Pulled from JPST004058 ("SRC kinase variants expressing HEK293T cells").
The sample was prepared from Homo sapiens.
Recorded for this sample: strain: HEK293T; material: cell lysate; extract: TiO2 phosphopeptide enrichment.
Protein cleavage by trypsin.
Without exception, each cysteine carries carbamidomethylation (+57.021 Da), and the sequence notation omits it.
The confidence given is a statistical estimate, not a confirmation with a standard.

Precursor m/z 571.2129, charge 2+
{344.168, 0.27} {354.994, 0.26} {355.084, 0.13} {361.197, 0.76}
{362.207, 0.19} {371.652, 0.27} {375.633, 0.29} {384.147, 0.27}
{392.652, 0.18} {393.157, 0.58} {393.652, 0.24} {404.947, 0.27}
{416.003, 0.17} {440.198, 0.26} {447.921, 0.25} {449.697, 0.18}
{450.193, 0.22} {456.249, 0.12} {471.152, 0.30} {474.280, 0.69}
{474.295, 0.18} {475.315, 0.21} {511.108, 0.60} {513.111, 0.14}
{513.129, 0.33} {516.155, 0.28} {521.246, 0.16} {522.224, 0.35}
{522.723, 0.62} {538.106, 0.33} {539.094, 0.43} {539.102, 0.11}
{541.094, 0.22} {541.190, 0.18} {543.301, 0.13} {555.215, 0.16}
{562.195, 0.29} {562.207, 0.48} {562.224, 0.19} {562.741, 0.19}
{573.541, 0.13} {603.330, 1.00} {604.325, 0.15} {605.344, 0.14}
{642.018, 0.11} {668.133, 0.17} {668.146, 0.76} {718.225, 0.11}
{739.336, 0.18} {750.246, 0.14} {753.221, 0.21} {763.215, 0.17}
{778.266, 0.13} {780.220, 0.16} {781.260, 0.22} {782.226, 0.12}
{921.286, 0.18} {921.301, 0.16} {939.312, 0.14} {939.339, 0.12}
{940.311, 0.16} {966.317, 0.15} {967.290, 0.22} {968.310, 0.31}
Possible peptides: {"GS[Phospho]AY[Phospho]EIWR": "fairly confident"}
Mods: phosphorylation on S2 and phosphorylation on Y4; Chemical formula: C45H66N12O19P2; Theoretical neutral mass: 1140.4042 Da; Mass error: +6.1 ppm; Backbone bonds with an ion: 4 of 7; Protein: Isoform 6 of Titin (TTN, Q8WZ42-6); Organism: Homo sapiens
Fragment matches:
- 344.168: y2-NH3
- 361.197: y2
- 450.193: y6-H2O++
- 474.280: y3
- 522.224: p-H3PO4++
- 539.094: b4
- 562.207: p-H2O++
- 603.330: y4
- 668.133: b5
- 763.215: b6-H2O
- 967.290: b7